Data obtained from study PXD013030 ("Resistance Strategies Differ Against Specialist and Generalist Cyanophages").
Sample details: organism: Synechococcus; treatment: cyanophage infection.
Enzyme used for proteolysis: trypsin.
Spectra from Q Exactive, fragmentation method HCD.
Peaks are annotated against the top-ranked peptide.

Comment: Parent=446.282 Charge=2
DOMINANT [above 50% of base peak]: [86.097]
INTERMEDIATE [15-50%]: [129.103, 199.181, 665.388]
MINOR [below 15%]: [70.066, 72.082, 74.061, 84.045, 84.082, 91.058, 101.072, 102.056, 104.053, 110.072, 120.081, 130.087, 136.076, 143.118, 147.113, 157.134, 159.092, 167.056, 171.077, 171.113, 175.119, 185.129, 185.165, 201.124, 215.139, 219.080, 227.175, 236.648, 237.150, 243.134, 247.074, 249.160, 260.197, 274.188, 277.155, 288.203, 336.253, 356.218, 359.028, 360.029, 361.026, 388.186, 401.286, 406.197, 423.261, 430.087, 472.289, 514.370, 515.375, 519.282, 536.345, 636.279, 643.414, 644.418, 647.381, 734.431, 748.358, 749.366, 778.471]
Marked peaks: y1 +K 147.113, y2 +L 260.197, y3 +Y 423.261, y4 +L 536.345, y5 +E 665.388, y6 +L 778.471, b2 +LL 227.175, b3 +E 356.218, y1-18 129.103, y1-17 130.087, y5-18 647.381, a2 199.181, internal LE-28 215.139, internal LE 243.134, internal LY-28 249.160, internal LY 277.155, internal ELY-18 388.186, internal ELY 406.197, internal LELY 519.282, imm E-18 84.045, imm K-17 84.082, imm L/I 86.097, imm E 102.056, imm Y 136.076
Potential peptides:
1. LLELYLK	confident
Monoisotopic mass: 890.5477 Da